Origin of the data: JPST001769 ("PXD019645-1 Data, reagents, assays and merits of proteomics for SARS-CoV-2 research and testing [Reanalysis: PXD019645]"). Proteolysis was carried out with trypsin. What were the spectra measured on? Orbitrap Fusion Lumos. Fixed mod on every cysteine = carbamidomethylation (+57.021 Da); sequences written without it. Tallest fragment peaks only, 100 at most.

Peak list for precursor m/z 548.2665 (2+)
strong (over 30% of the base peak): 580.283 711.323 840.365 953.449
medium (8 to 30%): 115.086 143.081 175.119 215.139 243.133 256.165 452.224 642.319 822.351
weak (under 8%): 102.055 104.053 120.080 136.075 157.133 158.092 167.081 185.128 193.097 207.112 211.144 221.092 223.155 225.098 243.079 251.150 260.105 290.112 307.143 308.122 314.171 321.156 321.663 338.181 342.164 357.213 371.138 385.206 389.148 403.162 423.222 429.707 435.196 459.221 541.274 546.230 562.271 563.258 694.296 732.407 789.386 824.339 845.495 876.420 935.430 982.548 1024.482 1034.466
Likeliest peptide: AALEMQNYR
Confidence in the match: confident, 99%
PTMs: none
Chemical formula: C46H74N14O15S
Monoisotopic mass: 1094.5179 Da
Matched intensity: 85%
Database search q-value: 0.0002
Order not fixed by the main ion series: none
Explained peaks:
ion	m/z
y1 +R	175.119
y2 +Y	338.181
y3 +N	452.224
y4 +Q	580.283
y5 +M	711.323
y6 +E	840.365
y7 +L	953.449
y8 +A	1024.482
b2 +AA	143.081
b3 +L	256.165
b4 +E	385.206
y1-17	158.092
y2-17	321.156
y3-17	435.196
y4-18	562.271
y4-17	563.258
y5-17	694.296
y6-18	822.351
y7-18	935.430
a2	115.086
a4	357.213
int AL-28	157.133
int AL	185.128
int LE-28	215.139
int LE	243.133
int MQ	260.105
int ALE	314.171
int EMQ-18	371.138
int EMQ	389.148
immonium E	102.055
immonium M	104.053
immonium Y	136.075